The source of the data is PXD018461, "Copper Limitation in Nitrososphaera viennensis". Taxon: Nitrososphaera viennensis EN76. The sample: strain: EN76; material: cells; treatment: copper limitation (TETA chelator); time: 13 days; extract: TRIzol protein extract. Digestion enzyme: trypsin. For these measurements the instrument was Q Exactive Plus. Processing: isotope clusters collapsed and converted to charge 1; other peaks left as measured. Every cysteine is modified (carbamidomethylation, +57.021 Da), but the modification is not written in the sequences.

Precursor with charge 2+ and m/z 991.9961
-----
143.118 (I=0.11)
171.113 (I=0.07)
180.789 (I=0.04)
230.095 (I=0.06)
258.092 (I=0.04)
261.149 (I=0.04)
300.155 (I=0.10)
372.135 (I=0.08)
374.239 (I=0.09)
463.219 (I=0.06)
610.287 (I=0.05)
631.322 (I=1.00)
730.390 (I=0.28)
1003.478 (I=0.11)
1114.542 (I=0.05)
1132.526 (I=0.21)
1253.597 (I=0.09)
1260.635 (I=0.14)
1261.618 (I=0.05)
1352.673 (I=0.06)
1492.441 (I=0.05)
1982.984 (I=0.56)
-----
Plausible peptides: {"AVEYFLKETGDVPCNIK": "99%"}
Modified residues: only the fixed ones
Calculated mass: 1981.9819 Da
Mass error: -2.2 ppm
Species: Nitrososphaera viennensis
Order taken from the database: A1-V2, T9-D11, P13-C14, N15-K17
Interpreted peaks:
m/z 631.322: y5
m/z 1982.984: parent
m/z 730.390: y6
m/z 1132.526: y10
m/z 1260.635: y11
m/z 1003.478: y9
m/z 143.118: a2
m/z 300.155: b3
m/z 1253.597: b11
m/z 374.239: y3
m/z 372.135: PCN internal
m/z 171.113: b2
m/z 1352.673: b12
m/z 230.095: PC-CO internal
m/z 463.219: b4
m/z 610.287: b5
m/z 258.092: PC internal